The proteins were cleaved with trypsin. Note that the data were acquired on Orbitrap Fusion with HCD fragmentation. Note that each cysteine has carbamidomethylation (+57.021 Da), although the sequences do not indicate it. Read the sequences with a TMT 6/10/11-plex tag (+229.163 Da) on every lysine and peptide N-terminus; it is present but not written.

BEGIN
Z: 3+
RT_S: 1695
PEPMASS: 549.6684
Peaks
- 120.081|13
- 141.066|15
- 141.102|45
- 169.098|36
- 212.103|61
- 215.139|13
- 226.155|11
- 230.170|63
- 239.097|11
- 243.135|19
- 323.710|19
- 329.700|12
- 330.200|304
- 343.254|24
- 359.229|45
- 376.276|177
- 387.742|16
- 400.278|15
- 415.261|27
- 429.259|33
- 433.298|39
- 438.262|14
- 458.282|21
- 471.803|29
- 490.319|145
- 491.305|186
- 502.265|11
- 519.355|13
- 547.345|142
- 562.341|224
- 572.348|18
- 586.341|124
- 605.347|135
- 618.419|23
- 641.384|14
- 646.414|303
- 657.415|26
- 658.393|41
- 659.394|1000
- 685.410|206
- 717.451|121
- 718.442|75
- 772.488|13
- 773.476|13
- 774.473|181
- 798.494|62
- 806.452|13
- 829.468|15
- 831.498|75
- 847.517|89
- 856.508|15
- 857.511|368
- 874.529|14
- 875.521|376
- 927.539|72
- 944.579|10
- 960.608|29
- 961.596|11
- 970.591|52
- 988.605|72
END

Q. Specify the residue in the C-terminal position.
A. Lysine [K].

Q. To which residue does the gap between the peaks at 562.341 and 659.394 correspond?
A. The observed gap, 97.053, agrees with the residue mass of proline (P), 97.053.

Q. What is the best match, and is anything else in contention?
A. IGFVAGTIPADK
Certainty: 99%
Other possibilities: none close

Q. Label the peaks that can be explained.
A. imm(F) = 120.081 | int(PA-CO) = 141.102 | int(PA) = 169.098 | int(TI) = 215.139 | whole tag = 230.170 | y4(2+) = 330.200 | b1 = 343.254 | y1 = 376.276 | b2 = 400.278 | y2 = 491.305 | a3 = 519.355 | b3 = 547.345 | y3 = 562.341 | a4 = 618.419 | y4-H2O = 641.384 | b4 = 646.414 | y4 = 659.394 | b5 = 717.451 | b6 = 774.473 | y6-NH3 = 856.508 | b7-H2O = 857.511 | b7 = 875.521 | a8 = 960.608 | b8-H2O = 970.591 | b8 = 988.605